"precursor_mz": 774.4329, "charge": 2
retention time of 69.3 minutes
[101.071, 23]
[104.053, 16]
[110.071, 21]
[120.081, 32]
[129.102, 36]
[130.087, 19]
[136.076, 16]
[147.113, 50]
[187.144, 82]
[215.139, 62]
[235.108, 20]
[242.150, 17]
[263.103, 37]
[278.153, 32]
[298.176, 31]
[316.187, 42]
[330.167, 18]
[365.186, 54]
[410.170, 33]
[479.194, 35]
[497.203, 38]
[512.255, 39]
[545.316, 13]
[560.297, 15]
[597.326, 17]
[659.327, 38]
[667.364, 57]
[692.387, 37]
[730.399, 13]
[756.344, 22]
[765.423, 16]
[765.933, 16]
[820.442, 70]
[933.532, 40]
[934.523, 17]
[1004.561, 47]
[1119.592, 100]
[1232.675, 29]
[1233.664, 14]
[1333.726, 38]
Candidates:
#1 TLTIDAIQFQRGGK | confident, 99%
Calculated monoisotopic mass: 1546.8467 Da; Precursor error: +2.9 ppm; Intensity explained: 66%; Bond coverage: 9 of 13; Taxon: Mus musculus; Residues the ladder does not order: T1-L2, Q10-G13
Fragment annotation:
[101.071, 23] Imm-Q
[104.053, 16] ?
[110.071, 21] ?
[120.081, 32] Imm-F
[129.102, 36] y1-H2O+
[130.087, 19] y1-NH3+
[136.076, 16] ?
[147.113, 50] y1+
[187.144, 82] a2+
[215.139, 62] b2+
[235.108, 20] ?
[242.150, 17] internal IQ
[263.103, 37] ?
[278.153, 32] ?
[298.176, 31] b3-H2O+
[316.187, 42] b3+
[330.167, 18] internal TID
[365.186, 54] ?
[410.170, 33] ?
[479.194, 35] ?
[497.203, 38] ?
[512.255, 39] ?
[545.316, 13] y5+
[560.297, 15] y10++
[597.326, 17] b6-H2O+
[659.327, 38] ?
[667.364, 57] y12++
[692.387, 37] y6+
[730.399, 13] ?
[756.344, 22] ?
[765.423, 16] precursor-H2O++
[765.933, 16] ?
[820.442, 70] y7+
[933.532, 40] y8+
[934.523, 17] ?
[1004.561, 47] y9+
[1119.592, 100] y10+
[1232.675, 29] y11+
[1233.664, 14] ?
[1333.726, 38] y12+

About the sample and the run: The sample originates from Mus musculus. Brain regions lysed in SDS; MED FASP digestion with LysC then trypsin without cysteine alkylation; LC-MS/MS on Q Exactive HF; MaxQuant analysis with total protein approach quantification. Protein cleavage by trypsin. The instrument was Q Exactive HF, and the fragmentation method was HCD.